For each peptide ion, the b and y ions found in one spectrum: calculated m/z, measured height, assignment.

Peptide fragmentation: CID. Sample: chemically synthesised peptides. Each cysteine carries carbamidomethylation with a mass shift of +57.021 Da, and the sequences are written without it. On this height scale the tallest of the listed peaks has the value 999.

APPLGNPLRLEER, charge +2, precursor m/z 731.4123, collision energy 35
  mz=266.150; relInt=41; assignment=b3+
  mz=304.162; relInt=650; assignment=y2+
  mz=379.234; relInt=53; assignment=b4+
  mz=408.240; relInt=44; assignment=y6++
  mz=433.204; relInt=36; assignment=y3+
  mz=436.255; relInt=53; assignment=b5+
  mz=456.767; relInt=36; assignment=y7++
  mz=458.772; relInt=17; assignment=b9++
  mz=513.788; relInt=48; assignment=y8++
  mz=515.314; relInt=16; assignment=b10++
  mz=542.299; relInt=77; assignment=y9++
  mz=546.288; relInt=141; assignment=y4+
  mz=550.298; relInt=63; assignment=b6+
  mz=579.835; relInt=39; assignment=b11++
  mz=598.841; relInt=63; assignment=y10++
  mz=644.356; relInt=42; assignment=b12++
  mz=647.351; relInt=361; assignment=b7+
  mz=647.367; relInt=361; assignment=y11++
  mz=695.894; relInt=267; assignment=y12++
  mz=760.435; relInt=16; assignment=b8+
  mz=815.473; relInt=34; assignment=y6+
  mz=912.526; relInt=45; assignment=y7+
  mz=916.536; relInt=61; assignment=b9+
  mz=1026.569; relInt=38; assignment=y8+
  mz=1029.620; relInt=40; assignment=b10+
  mz=1083.591; relInt=30; assignment=y9+
  mz=1158.663; relInt=999; assignment=b11+
  mz=1196.675; relInt=58; assignment=y10+
  mz=1287.706; relInt=368; assignment=b12+
  mz=1293.727; relInt=80; assignment=y11+

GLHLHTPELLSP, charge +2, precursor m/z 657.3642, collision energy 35
  mz=203.103; relInt=28; assignment=y2+
  mz=308.172; relInt=3; assignment=b3+
  mz=316.187; relInt=3; assignment=y3+
  mz=330.185; relInt=1; assignment=b6++
  mz=378.711; relInt=1; assignment=b7++
  mz=421.256; relInt=3; assignment=b4+
  mz=429.271; relInt=3; assignment=y4+
  mz=443.233; relInt=2; assignment=b8++
  mz=447.240; relInt=1; assignment=y8++
  mz=499.775; relInt=27; assignment=b9++
  mz=503.782; relInt=1; assignment=y9++
  mz=556.317; relInt=198; assignment=b10++
  mz=558.313; relInt=10; assignment=y5+
  mz=558.315; relInt=10; assignment=b5+
  mz=572.311; relInt=10; assignment=y10++
  mz=599.833; relInt=999; assignment=b11++
  mz=659.362; relInt=1; assignment=b6+
  mz=756.414; relInt=6; assignment=y7+
  mz=756.415; relInt=6; assignment=b7+
  mz=885.458; relInt=13; assignment=b8+
  mz=893.473; relInt=4; assignment=y8+
  mz=998.542; relInt=27; assignment=b9+
  mz=1006.557; relInt=2; assignment=y9+
  mz=1111.626; relInt=178; assignment=b10+
  mz=1143.616; relInt=1; assignment=y10+
  mz=1198.658; relInt=38; assignment=b11+

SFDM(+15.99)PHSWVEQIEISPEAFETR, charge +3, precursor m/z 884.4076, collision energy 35
  mz=276.167; relInt=17; assignment=y2+
  mz=312.161; relInt=8; assignment=y5++
  mz=350.135; relInt=19; assignment=b3+
  mz=366.145; relInt=5; assignment=b6++
  mz=405.209; relInt=23; assignment=y3+
  mz=409.661; relInt=2; assignment=b7++
  mz=425.209; relInt=55; assignment=y7++
  mz=468.725; relInt=20; assignment=y8++
  mz=497.170; relInt=18; assignment=b4+
  mz=502.700; relInt=15; assignment=b8++
  mz=525.267; relInt=19; assignment=y9++
  mz=552.234; relInt=69; assignment=b9++
  mz=552.278; relInt=69; assignment=y4+
  mz=594.223; relInt=8; assignment=b5+
  mz=616.756; relInt=14; assignment=b10++
  mz=623.315; relInt=60; assignment=y5+
  mz=646.330; relInt=27; assignment=y11++
  mz=680.785; relInt=139; assignment=b11++
  mz=710.359; relInt=28; assignment=y12++
  mz=731.282; relInt=29; assignment=b6+
  mz=737.327; relInt=297; assignment=b12++
  mz=752.357; relInt=55; assignment=y6+
  mz=774.881; relInt=23; assignment=y13++
  mz=801.848; relInt=632; assignment=b13++
  mz=818.314; relInt=37; assignment=b7+
  mz=824.415; relInt=26; assignment=y14++
  mz=849.410; relInt=999; assignment=y7+
  mz=858.390; relInt=695; assignment=b14++
  mz=901.906; relInt=299; assignment=b15++
  mz=917.455; relInt=4; assignment=y15++
  mz=936.442; relInt=783; assignment=y8+
  mz=950.433; relInt=40; assignment=b16++
  mz=960.971; relInt=13; assignment=y16++
  mz=1004.393; relInt=14; assignment=b8+
  mz=1014.954; relInt=14; assignment=b17++
  mz=1029.500; relInt=12; assignment=y17++
  mz=1049.526; relInt=331; assignment=y9+
  mz=1050.473; relInt=256; assignment=b18++
  mz=1103.462; relInt=80; assignment=b9+
  mz=1124.007; relInt=91; assignment=b19++
  mz=1151.544; relInt=18; assignment=y19++
  mz=1178.569; relInt=350; assignment=y10+
  mz=1188.528; relInt=86; assignment=b20++
  mz=1209.057; relInt=23; assignment=y20++
  mz=1232.504; relInt=60; assignment=b10+
  mz=1282.592; relInt=17; assignment=y21++
  mz=1291.653; relInt=54; assignment=y11+
  mz=1360.563; relInt=43; assignment=b11+
  mz=1419.711; relInt=5; assignment=y12+
  mz=1473.647; relInt=23; assignment=b12+
  mz=1602.689; relInt=14; assignment=b13+
  mz=1715.773; relInt=9; assignment=b14+
  mz=1802.805; relInt=16; assignment=b15+

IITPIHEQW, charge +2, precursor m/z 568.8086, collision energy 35
  mz=205.097; relInt=999; assignment=y1+
  mz=227.175; relInt=102; assignment=b2+
  mz=300.132; relInt=24; assignment=y4++
  mz=328.223; relInt=154; assignment=b3+
  mz=333.156; relInt=194; assignment=y2+
  mz=338.213; relInt=27; assignment=b6++
  mz=402.734; relInt=24; assignment=b7++
  mz=405.201; relInt=25; assignment=y6++
  mz=425.276; relInt=49; assignment=b4+
  mz=462.198; relInt=112; assignment=y3+
  mz=466.764; relInt=293; assignment=b8++
  mz=512.267; relInt=124; assignment=y8++
  mz=538.360; relInt=133; assignment=b5+
  mz=599.257; relInt=33; assignment=y4+
  mz=675.419; relInt=55; assignment=b6+
  mz=712.341; relInt=52; assignment=y5+
  mz=804.461; relInt=279; assignment=b7+
  mz=809.394; relInt=316; assignment=y6+
  mz=910.442; relInt=380; assignment=y7+
  mz=932.520; relInt=899; assignment=b8+
  mz=1023.526; relInt=12; assignment=y8+

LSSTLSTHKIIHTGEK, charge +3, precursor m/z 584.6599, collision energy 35
  mz=167.092; relInt=1; assignment=y3++
  mz=201.123; relInt=42; assignment=b2+
  mz=276.155; relInt=16; assignment=y2+
  mz=286.145; relInt=9; assignment=y5++
  mz=288.155; relInt=7; assignment=b3+
  mz=333.177; relInt=10; assignment=y3+
  mz=342.687; relInt=14; assignment=y6++
  mz=389.203; relInt=19; assignment=b4+
  mz=399.229; relInt=26; assignment=y7++
  mz=414.217; relInt=19; assignment=b8++
  mz=434.225; relInt=34; assignment=y4+
  mz=463.277; relInt=75; assignment=y8++
  mz=478.264; relInt=48; assignment=b9++
  mz=502.287; relInt=42; assignment=b5+
  mz=531.806; relInt=88; assignment=y9++
  mz=534.806; relInt=100; assignment=b10++
  mz=571.283; relInt=108; assignment=y5+
  mz=589.319; relInt=4; assignment=b6+
  mz=591.348; relInt=13; assignment=b11++
  mz=625.846; relInt=195; assignment=y11++
  mz=659.878; relInt=42; assignment=b12++
  mz=682.388; relInt=135; assignment=y12++
  mz=684.367; relInt=104; assignment=y6+
  mz=690.367; relInt=47; assignment=b7+
  mz=710.401; relInt=25; assignment=b13++
  mz=732.912; relInt=176; assignment=y13++
  mz=738.912; relInt=37; assignment=b14++
  mz=776.428; relInt=999; assignment=y14++
  mz=797.452; relInt=50; assignment=y7+
  mz=803.433; relInt=84; assignment=b15++
  mz=819.944; relInt=562; assignment=y15++
  mz=827.426; relInt=29; assignment=b8+
  mz=925.547; relInt=46; assignment=y8+
  mz=955.521; relInt=13; assignment=b9+
  mz=1062.605; relInt=5; assignment=y9+
  mz=1068.605; relInt=4; assignment=b10+
  mz=1163.653; relInt=1; assignment=y10+
  mz=1181.689; relInt=2; assignment=b11+
  mz=1250.685; relInt=3; assignment=y11+
  mz=1419.795; relInt=1; assignment=b13+
  mz=1464.817; relInt=1; assignment=y13+
  mz=1476.817; relInt=1; assignment=b14+

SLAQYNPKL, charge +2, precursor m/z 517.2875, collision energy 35
  mz=201.123; relInt=388; assignment=b2+
  mz=236.150; relInt=8; assignment=y4++
  mz=260.197; relInt=36; assignment=y2+
  mz=272.160; relInt=159; assignment=b3+
  mz=357.250; relInt=318; assignment=y3+
  mz=381.711; relInt=54; assignment=y6++
  mz=400.219; relInt=171; assignment=b4+
  mz=417.229; relInt=427; assignment=y7++
  mz=451.740; relInt=883; assignment=b8++
  mz=471.293; relInt=246; assignment=y4+
  mz=563.282; relInt=160; assignment=b5+
  mz=634.356; relInt=461; assignment=y5+
  mz=677.325; relInt=202; assignment=b6+
  mz=762.414; relInt=290; assignment=y6+
  mz=774.378; relInt=70; assignment=b7+
  mz=833.452; relInt=999; assignment=y7+
  mz=902.473; relInt=157; assignment=b8+
  mz=946.536; relInt=2; assignment=y8+

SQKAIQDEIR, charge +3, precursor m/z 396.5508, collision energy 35
  mz=175.119; relInt=37; assignment=y1+
  mz=208.119; relInt=3; assignment=b4++
  mz=209.126; relInt=1; assignment=y3++
  mz=216.098; relInt=166; assignment=b2+
  mz=264.661; relInt=33; assignment=b5++
  mz=266.640; relInt=37; assignment=y4++
  mz=288.203; relInt=183; assignment=y2+
  mz=328.690; relInt=216; assignment=b6++
  mz=330.669; relInt=130; assignment=y5++
  mz=344.193; relInt=12; assignment=b3+
  mz=386.203; relInt=112; assignment=b7++
  mz=387.211; relInt=43; assignment=y6++
  mz=415.230; relInt=45; assignment=b4+
  mz=417.246; relInt=102; assignment=y3+
  mz=422.730; relInt=9; assignment=y7++
  mz=450.725; relInt=52; assignment=b8++
  mz=486.777; relInt=999; assignment=y8++
  mz=507.267; relInt=2; assignment=b9++
  mz=528.314; relInt=119; assignment=b5+
  mz=532.273; relInt=651; assignment=y4+
  mz=550.807; relInt=64; assignment=y9++
  mz=656.373; relInt=21; assignment=b6+
  mz=660.331; relInt=84; assignment=y5+
  mz=771.400; relInt=5; assignment=b7+
  mz=773.415; relInt=2; assignment=y6+
  mz=844.452; relInt=8; assignment=y7+
  mz=900.442; relInt=3; assignment=b8+

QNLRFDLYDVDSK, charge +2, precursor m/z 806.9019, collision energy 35
  mz=234.145; relInt=267; assignment=y2+
  mz=243.109; relInt=10; assignment=b2+
  mz=349.172; relInt=210; assignment=y3+
  mz=356.193; relInt=4; assignment=b3+
  mz=420.211; relInt=5; assignment=y7++
  mz=444.240; relInt=9; assignment=b7++
  mz=448.240; relInt=533; assignment=y4+
  mz=512.294; relInt=52; assignment=b4+
  mz=551.259; relInt=3; assignment=y9++
  mz=563.267; relInt=217; assignment=y5+
  mz=583.285; relInt=59; assignment=b9++
  mz=629.309; relInt=5; assignment=y10++
  mz=659.362; relInt=82; assignment=b5+
  mz=690.333; relInt=63; assignment=b11++
  mz=726.330; relInt=134; assignment=y6+
  mz=733.849; relInt=94; assignment=b12++
  mz=742.873; relInt=44; assignment=y12++
  mz=774.389; relInt=616; assignment=b6+
  mz=839.415; relInt=431; assignment=y7+
  mz=887.473; relInt=179; assignment=b7+
  mz=954.441; relInt=68; assignment=y8+
  mz=1050.537; relInt=261; assignment=b8+
  mz=1101.510; relInt=100; assignment=y9+
  mz=1165.564; relInt=999; assignment=b9+
  mz=1257.611; relInt=28; assignment=y10+
  mz=1264.632; relInt=346; assignment=b10+
  mz=1370.695; relInt=27; assignment=y11+
  mz=1379.659; relInt=991; assignment=b11+
  mz=1466.691; relInt=130; assignment=b12+
  mz=1484.738; relInt=31; assignment=y12+

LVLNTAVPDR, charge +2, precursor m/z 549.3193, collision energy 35
  mz=175.119; relInt=31; assignment=y1+
  mz=213.160; relInt=190; assignment=b2+
  mz=279.156; relInt=1; assignment=y5++
  mz=290.146; relInt=8; assignment=y2+
  mz=326.244; relInt=77; assignment=b3+
  mz=386.701; relInt=26; assignment=y7++
  mz=387.199; relInt=999; assignment=y3+
  mz=440.287; relInt=73; assignment=b4+
  mz=443.243; relInt=198; assignment=y8++
  mz=486.267; relInt=396; assignment=y4+
  mz=492.777; relInt=14; assignment=y9++
  mz=541.334; relInt=519; assignment=b5+
  mz=557.304; relInt=321; assignment=y5+
  mz=612.372; relInt=182; assignment=b6+
  mz=658.352; relInt=210; assignment=y6+
  mz=711.440; relInt=380; assignment=b7+
  mz=772.395; relInt=317; assignment=y7+
  mz=808.493; relInt=5; assignment=b8+
  mz=885.479; relInt=518; assignment=y8+
  mz=923.520; relInt=18; assignment=b9+
  mz=984.547; relInt=11; assignment=y9+

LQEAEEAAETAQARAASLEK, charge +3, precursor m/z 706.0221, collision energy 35
  mz=242.150; relInt=46; assignment=b2+
  mz=276.155; relInt=1; assignment=y2+
  mz=371.193; relInt=23; assignment=b3+
  mz=387.727; relInt=1; assignment=y7++
  mz=389.239; relInt=1; assignment=y3+
  mz=423.246; relInt=3; assignment=y8++
  mz=442.230; relInt=12; assignment=b4+
  mz=476.271; relInt=3; assignment=y4+
  mz=487.275; relInt=7; assignment=y9++
  mz=522.793; relInt=11; assignment=y10++
  mz=547.309; relInt=1; assignment=y5+
  mz=571.272; relInt=10; assignment=b5+
  mz=573.317; relInt=28; assignment=y11++
  mz=618.346; relInt=3; assignment=y6+
  mz=637.839; relInt=22; assignment=y12++
  mz=673.357; relInt=78; assignment=y13++
  mz=771.352; relInt=8; assignment=b7+
  mz=773.397; relInt=121; assignment=y15++
  mz=774.447; relInt=20; assignment=y7+
  mz=785.379; relInt=1; assignment=b15++
  mz=820.897; relInt=3; assignment=b16++
  mz=837.918; relInt=90; assignment=y16++
  mz=842.389; relInt=8; assignment=b8+
  mz=845.484; relInt=4; assignment=y8+
  mz=864.413; relInt=2; assignment=b17++
  mz=873.437; relInt=267; assignment=y17++
  mz=920.955; relInt=3; assignment=b18++
  mz=937.958; relInt=999; assignment=y18++
  mz=971.432; relInt=3; assignment=b9+
  mz=973.543; relInt=4; assignment=y9+
  mz=985.477; relInt=5; assignment=b19++
  mz=1001.987; relInt=19; assignment=y19++
  mz=1044.580; relInt=1; assignment=y10+
  mz=1072.479; relInt=1; assignment=b10+
  mz=1143.516; relInt=1; assignment=b11+
  mz=1145.627; relInt=1; assignment=y11+
  mz=1271.575; relInt=2; assignment=b12+
  mz=1274.670; relInt=1; assignment=y12+
  mz=1342.612; relInt=1; assignment=b13+
  mz=1345.707; relInt=1; assignment=y13+
  mz=1416.744; relInt=1; assignment=y14+
  mz=1498.713; relInt=1; assignment=b14+
  mz=1569.750; relInt=1; assignment=b15+

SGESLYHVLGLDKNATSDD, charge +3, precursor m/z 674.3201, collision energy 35
  mz=249.072; relInt=109; assignment=y2+
  mz=274.103; relInt=30; assignment=b3+
  mz=336.104; relInt=110; assignment=y3+
  mz=361.135; relInt=12; assignment=b4+
  mz=387.674; relInt=4; assignment=b7++
  mz=433.180; relInt=12; assignment=y8++
  mz=437.151; relInt=150; assignment=y4+
  mz=437.209; relInt=150; assignment=b8++
  mz=474.219; relInt=52; assignment=b5+
  mz=489.722; relInt=58; assignment=y9++
  mz=493.751; relInt=220; assignment=b9++
  mz=508.189; relInt=61; assignment=y5+
  mz=518.233; relInt=63; assignment=y10++
  mz=522.261; relInt=41; assignment=b10++
  mz=574.775; relInt=26; assignment=y11++
  mz=578.803; relInt=162; assignment=b11++
  mz=622.231; relInt=64; assignment=y6+
  mz=624.309; relInt=267; assignment=y12++
  mz=636.317; relInt=143; assignment=b12++
  mz=637.283; relInt=31; assignment=b6+
  mz=692.839; relInt=42; assignment=y13++
  mz=700.364; relInt=94; assignment=b13++
  mz=750.326; relInt=100; assignment=y7+
  mz=757.386; relInt=111; assignment=b14++
  mz=774.342; relInt=323; assignment=b7+
  mz=774.370; relInt=323; assignment=y14++
  mz=792.904; relInt=718; assignment=b15++
  mz=830.912; relInt=59; assignment=y15++
  mz=843.428; relInt=805; assignment=b16++
  mz=865.353; relInt=319; assignment=y8+
  mz=873.410; relInt=90; assignment=b8+
  mz=874.429; relInt=403; assignment=y16++
  mz=886.944; relInt=561; assignment=b17++
  mz=938.950; relInt=110; assignment=y17++
  mz=944.458; relInt=999; assignment=b18++
  mz=967.461; relInt=26; assignment=y18++
  mz=978.437; relInt=35; assignment=y9+
  mz=986.494; relInt=125; assignment=b9+
  mz=1035.459; relInt=254; assignment=y10+
  mz=1043.516; relInt=90; assignment=b10+
  mz=1148.543; relInt=11; assignment=y11+
  mz=1156.600; relInt=67; assignment=b11+
  mz=1247.611; relInt=4; assignment=y12+
  mz=1271.627; relInt=34; assignment=b12+
  mz=1399.722; relInt=1; assignment=b13+

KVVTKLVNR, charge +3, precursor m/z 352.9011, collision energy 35
  mz=145.085; relInt=1; assignment=y2++
  mz=175.119; relInt=29; assignment=y1+
  mz=194.619; relInt=7; assignment=y3++
  mz=228.171; relInt=13; assignment=b2+
  mz=251.161; relInt=218; assignment=y4++
  mz=278.694; relInt=8; assignment=b5++
  mz=289.162; relInt=143; assignment=y2+
  mz=315.208; relInt=34; assignment=y5++
  mz=327.239; relInt=36; assignment=b3+
  mz=335.237; relInt=67; assignment=b6++
  mz=365.732; relInt=87; assignment=y6++
  mz=384.771; relInt=12; assignment=b7++
  mz=388.230; relInt=262; assignment=y3+
  mz=415.266; relInt=596; assignment=y7++
  mz=428.287; relInt=29; assignment=b4+
  mz=464.801; relInt=999; assignment=y8++
  mz=501.314; relInt=154; assignment=y4+
  mz=556.382; relInt=73; assignment=b5+
  mz=629.409; relInt=17; assignment=y5+
  mz=669.466; relInt=2; assignment=b6+
  mz=730.457; relInt=22; assignment=y6+
  mz=768.534; relInt=1; assignment=b7+